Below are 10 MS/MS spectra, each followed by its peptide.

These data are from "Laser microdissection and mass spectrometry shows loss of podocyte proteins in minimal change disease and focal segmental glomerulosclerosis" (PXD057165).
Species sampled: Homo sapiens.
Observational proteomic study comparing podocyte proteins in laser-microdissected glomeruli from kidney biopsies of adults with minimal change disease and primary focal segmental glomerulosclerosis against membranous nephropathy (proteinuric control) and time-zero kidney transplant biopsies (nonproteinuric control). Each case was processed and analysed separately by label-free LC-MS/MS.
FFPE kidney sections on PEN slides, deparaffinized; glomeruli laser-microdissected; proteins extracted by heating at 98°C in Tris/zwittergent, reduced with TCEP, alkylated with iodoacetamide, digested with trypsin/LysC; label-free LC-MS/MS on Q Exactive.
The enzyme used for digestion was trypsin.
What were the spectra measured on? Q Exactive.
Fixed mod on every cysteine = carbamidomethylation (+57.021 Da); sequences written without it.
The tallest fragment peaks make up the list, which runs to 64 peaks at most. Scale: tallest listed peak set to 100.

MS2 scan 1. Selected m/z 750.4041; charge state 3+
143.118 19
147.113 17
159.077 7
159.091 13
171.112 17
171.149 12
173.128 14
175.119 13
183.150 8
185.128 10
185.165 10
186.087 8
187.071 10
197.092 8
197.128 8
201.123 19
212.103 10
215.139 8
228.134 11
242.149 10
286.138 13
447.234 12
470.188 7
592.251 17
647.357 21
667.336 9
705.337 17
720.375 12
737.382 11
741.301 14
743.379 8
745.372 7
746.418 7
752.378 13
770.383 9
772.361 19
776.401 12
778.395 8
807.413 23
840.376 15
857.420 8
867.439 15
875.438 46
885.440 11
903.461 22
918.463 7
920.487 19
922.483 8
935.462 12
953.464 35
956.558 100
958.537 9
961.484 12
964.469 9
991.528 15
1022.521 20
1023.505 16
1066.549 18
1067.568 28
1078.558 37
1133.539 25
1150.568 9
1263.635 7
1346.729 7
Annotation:
y1+	147.11
y3+	447.23
y5+	647.36
y6+	746.42
y8+	956.56
b2+	201.12
b9+	903.46
b9-H2O+	885.44
a2+	173.13
Suggested sequence: ISGTACLTVYVQPIVSLHYK - 0.90
Calculated mass: 2248.1926 Da; Mass error: -0.9 ppm; Protein's organism: Homo sapiens; Observed mass: 2248.190 Da

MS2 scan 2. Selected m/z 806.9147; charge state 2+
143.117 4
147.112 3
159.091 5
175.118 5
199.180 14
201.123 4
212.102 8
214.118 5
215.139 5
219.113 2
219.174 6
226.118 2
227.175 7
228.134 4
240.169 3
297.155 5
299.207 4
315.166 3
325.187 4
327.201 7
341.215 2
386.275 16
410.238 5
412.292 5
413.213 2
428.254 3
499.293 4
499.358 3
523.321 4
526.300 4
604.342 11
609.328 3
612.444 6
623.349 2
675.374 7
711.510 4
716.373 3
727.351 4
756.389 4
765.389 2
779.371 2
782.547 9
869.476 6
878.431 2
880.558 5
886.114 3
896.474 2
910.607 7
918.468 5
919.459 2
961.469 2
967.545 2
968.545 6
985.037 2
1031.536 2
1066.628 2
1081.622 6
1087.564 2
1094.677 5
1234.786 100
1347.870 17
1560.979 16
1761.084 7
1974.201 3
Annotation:
y1+	147.11
y5+	609.33
y6+	756.39
y7+	869.48
y8+	968.55
y9+	1081.62
Suggested sequence: GNSDGTLVLFFSDLK - 0.90
Calculated mass: 1611.8144 Da; Mass error: +0.3 ppm; Protein's organism: Homo sapiens; Observed mass: 1611.815 Da

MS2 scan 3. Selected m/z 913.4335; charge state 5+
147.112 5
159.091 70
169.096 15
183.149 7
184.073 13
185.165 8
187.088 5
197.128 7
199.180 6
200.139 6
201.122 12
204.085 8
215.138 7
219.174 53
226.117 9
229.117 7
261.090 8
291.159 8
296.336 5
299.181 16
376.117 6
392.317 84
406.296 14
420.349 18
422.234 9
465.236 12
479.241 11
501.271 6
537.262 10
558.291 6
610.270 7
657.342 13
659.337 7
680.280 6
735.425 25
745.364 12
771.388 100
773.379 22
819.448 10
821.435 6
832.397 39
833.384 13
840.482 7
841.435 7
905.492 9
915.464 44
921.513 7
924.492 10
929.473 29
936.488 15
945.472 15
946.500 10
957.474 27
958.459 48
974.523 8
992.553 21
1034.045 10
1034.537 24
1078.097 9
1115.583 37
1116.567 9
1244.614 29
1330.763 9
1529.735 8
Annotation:
y1+	147.11
y3+	422.23
y4+	537.26
y6+	745.36
y7+	832.40
y8+	945.47
y10+	1115.58
y10++	558.29
y11+	1244.61
y16++	915.46
b3+	299.18
b6+	657.34
b7+	771.39
b8+	957.47
b8++	479.24
a8+	929.47
int AP	169.10
int TI-H2O	197.13
int IS	201.12
int TI	215.14
int DL	229.12
int ME	261.09
int MED	376.12
W immonium	159.09
Suggested sequence: RAAPFNNWMESAMEDLQDMFIVHTIEEIEGLISAHDQFK - 0.90
Calculated mass: 4562.1345 Da; Mass error: -0.7 ppm; Protein's organism: Homo sapiens; Observed mass: 4562.131 Da

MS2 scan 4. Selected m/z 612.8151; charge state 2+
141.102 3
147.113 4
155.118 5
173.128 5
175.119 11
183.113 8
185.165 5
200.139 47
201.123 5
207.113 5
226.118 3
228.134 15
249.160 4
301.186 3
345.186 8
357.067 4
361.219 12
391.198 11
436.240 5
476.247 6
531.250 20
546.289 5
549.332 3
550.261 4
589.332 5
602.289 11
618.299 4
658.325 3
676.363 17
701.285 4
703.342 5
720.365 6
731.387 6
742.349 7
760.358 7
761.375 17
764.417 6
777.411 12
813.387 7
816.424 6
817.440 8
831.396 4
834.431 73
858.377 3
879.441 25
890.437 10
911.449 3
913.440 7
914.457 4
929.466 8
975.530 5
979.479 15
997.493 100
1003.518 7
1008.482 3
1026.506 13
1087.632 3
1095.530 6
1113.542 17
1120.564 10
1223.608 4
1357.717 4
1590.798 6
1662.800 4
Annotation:
y1+	175.12
y3+	361.22
y4+	476.25
y5+	589.33
y6+	676.36
y7+	777.41
y8+	834.43
y9+	997.49
b2+	228.13
b3+	391.20
y8-H2O+	816.42
y9-H2O+	979.48
a2+	200.14
int SI-CO	173.13
int SI-H2O	183.11
int SI	201.12
Suggested sequence: NLYGTSIDSVR - 0.99
Calculated mass: 1223.6146 Da; Mass error: +0.8 ppm; Protein's organism: Homo sapiens; Observed mass: 1223.616 Da

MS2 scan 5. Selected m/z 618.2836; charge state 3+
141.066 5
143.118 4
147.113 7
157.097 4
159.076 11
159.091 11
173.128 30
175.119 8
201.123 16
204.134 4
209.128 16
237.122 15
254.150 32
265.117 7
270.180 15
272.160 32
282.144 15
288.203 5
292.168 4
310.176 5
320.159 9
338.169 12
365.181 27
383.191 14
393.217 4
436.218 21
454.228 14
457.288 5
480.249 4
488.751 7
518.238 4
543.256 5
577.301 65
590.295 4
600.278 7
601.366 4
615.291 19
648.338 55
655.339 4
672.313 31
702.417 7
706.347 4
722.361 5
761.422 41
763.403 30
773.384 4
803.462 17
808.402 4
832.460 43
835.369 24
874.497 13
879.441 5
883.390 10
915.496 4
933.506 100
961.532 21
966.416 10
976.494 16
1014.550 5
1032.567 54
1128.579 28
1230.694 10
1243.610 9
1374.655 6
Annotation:
y1+	147.11
y4+	457.29
y10+	1128.58
y11+	1243.61
y12+	1374.66
a2+	265.12
W immonium	159.09
Suggested sequence: EYWMDPEGEMKPGRK - 0.90
Calculated mass: 1851.8284 Da; Mass error: +0.3 ppm; Protein's organism: Homo sapiens; Observed mass: 1851.829 Da

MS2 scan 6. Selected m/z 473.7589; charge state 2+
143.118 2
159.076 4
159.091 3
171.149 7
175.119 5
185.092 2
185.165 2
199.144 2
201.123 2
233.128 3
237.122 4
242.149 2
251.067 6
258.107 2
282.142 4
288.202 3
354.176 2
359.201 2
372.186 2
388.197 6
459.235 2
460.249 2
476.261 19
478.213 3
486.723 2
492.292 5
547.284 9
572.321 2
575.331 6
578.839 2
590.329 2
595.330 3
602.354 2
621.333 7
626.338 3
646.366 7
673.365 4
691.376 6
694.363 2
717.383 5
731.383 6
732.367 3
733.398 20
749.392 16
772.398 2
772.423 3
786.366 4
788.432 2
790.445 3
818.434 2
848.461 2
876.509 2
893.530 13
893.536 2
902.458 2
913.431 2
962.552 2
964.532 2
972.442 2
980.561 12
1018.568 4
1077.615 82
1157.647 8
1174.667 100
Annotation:
y1+	175.12
y4+	476.26
y5+	575.33
y6+	646.37
y7+	733.40
b5+	372.19
b9+	772.40
y4-NH3+	459.24
b5-H2O+	354.18
Suggested sequence: GGVSAVPGFR - 0.90
Calculated mass: 945.5032 Da; Mass error: +0.0 ppm; Protein's organism: Homo sapiens; Observed mass: 945.503 Da

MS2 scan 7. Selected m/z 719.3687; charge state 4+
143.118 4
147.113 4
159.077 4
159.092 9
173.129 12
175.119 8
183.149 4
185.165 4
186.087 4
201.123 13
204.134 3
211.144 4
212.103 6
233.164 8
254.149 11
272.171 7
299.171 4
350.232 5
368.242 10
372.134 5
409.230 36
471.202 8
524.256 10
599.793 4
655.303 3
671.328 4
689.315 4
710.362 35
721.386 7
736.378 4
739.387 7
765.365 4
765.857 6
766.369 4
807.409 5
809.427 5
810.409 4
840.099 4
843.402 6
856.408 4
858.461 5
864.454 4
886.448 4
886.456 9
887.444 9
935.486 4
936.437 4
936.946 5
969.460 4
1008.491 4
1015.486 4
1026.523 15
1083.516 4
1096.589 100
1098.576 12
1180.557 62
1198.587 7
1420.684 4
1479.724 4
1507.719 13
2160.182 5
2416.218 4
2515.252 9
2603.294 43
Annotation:
y1+	175.12
y2+	272.17
y3+	409.23
y4+	524.26
y6+	739.39
y7+	886.46
y9+	1096.59
b2+	159.08
b23+	2603.29
y6-H2O+	721.39
b3-H2O+	254.15
Suggested sequence: ASISTENFRPNFDVSIPLFSKDHPR - 0.90
Calculated mass: 2873.4460 Da; Mass error: -0.1 ppm; Protein's organism: Homo sapiens; Observed mass: 2873.446 Da

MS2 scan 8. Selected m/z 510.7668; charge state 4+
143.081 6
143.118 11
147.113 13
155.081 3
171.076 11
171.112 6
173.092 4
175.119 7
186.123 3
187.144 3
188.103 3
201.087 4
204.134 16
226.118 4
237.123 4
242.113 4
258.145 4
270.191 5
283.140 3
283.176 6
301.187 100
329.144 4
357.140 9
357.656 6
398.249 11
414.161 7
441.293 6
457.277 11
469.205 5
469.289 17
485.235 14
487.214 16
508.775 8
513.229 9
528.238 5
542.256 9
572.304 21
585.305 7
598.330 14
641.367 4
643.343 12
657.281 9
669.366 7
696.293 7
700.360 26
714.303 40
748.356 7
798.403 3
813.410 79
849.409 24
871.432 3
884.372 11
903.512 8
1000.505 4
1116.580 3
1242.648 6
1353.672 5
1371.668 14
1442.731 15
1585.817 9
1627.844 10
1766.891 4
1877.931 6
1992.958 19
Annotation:
y1+	147.11
y10+	1242.65
y11+	1371.67
y12+	1442.73
b2+	270.19
b3+	398.25
b4+	469.29
b5+	598.33
b6+	669.37
b7+	798.40
y2-NH3+	258.15
y11-H2O+	1353.67
a4+	441.29
Suggested sequence: RLQAEAEEQKRPAEEQK - 0.90
Calculated mass: 2039.0396 Da; Mass error: -0.7 ppm; Protein's organism: Homo sapiens; Observed mass: 2039.038 Da

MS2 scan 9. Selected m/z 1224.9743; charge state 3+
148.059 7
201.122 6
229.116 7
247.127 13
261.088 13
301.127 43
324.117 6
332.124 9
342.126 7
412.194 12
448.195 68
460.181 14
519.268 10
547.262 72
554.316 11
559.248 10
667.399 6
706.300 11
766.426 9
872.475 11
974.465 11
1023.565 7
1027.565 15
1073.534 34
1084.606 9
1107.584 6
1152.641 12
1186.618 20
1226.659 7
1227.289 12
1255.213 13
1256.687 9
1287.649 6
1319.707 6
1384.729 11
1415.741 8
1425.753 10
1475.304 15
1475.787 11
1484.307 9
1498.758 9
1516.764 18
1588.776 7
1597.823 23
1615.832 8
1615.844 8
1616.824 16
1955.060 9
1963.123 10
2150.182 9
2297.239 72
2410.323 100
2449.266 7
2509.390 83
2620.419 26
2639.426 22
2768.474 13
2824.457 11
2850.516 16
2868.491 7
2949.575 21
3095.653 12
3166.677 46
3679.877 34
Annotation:
y1+	148.06
y2+	247.13
y6+	706.30
b2+	301.13
b3+	448.20
b4+	547.26
b9+	974.47
b10+	1073.53
b11+	1186.62
b12+	1287.65
b13+	1415.74
b14+	1516.76
b15+	1615.84
b16++	872.48
b20++	1084.61
b21+	2297.24
b22+	2410.32
b23+	2509.39
b23++	1255.21
b24++	1319.71
b26+	2868.49
b27++	1484.31
b28+	3095.65
b29+	3166.68
y2-H2O+	229.12
b14-H2O+	1498.76
b15-H2O+	1597.82
b20-H2O+	2150.18
b24-H2O+	2620.42
b26-H2O+	2850.52
b26-H2O++	1425.75
b27-H2O+	2949.58
b27-H2O++	1475.30
b27-NH3++	1475.79
a4+	519.27
int TV	201.12
int ME	261.09
int AME	332.12
int QAME	460.18
int PLTLE	554.32
int PLTLEL	667.40
Suggested sequence: YHFVPGTTAVLTQTVKPLTLELVEETVQAMEVE - 0.99
Calculated mass: 3671.9008 Da; Mass error: +0.1 ppm; Protein's organism: Homo sapiens; Observed mass: 3671.901 Da

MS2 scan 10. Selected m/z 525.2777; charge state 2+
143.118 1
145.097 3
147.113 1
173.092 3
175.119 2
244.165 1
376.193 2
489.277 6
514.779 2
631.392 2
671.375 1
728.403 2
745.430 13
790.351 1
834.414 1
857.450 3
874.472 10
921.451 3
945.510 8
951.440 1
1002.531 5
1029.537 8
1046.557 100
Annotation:
y1+	147.11
y7+	834.41
y8+	921.45
b7+	790.35
Suggested sequence: KSSTQEEIK - 0.90
Calculated mass: 1048.5401 Da; Mass error: +0.8 ppm; Protein's organism: Homo sapiens; Observed mass: 1048.541 Da